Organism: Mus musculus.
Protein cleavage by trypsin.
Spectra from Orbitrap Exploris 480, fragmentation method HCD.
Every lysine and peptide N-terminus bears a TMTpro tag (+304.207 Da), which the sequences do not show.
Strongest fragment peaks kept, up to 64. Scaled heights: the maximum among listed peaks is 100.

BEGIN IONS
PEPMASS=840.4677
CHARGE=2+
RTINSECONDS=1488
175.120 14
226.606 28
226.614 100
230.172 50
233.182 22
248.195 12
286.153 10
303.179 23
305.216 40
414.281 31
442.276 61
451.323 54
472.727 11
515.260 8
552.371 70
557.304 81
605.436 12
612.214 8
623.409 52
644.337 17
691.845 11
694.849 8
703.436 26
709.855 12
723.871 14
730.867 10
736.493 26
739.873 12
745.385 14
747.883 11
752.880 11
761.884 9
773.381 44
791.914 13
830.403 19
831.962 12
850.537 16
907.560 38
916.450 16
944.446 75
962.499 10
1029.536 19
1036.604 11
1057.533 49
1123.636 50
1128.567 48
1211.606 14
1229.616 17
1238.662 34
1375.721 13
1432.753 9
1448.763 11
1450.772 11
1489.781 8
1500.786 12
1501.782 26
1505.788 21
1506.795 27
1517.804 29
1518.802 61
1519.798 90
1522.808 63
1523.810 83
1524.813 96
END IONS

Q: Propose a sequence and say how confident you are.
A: HDSEGNLATK, very strong

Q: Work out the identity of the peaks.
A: 451.323 y1; 552.371 y2; 623.409 y3; 736.493 y4; 850.537 y5; 907.560 y6; 1036.604 y7; 1123.636 y8; 1238.662 y9; 442.276 b1; 557.304 b2; 644.337 b3; 773.381 b4; 830.403 b5; 944.446 b6; 472.727 b6(2+); 1057.533 b7; 1128.567 b8; 1229.616 b9; 1211.606 b9-H2O; 414.281 a1; 745.385 a4; 916.450 a6; 1029.536 a7; 831.962 p-NH3(2+); 305.216 cleaved tag

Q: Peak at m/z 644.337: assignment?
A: m/z 644.337 is labelled b3, which refers to the first 3 residues (HDS), charge 1+.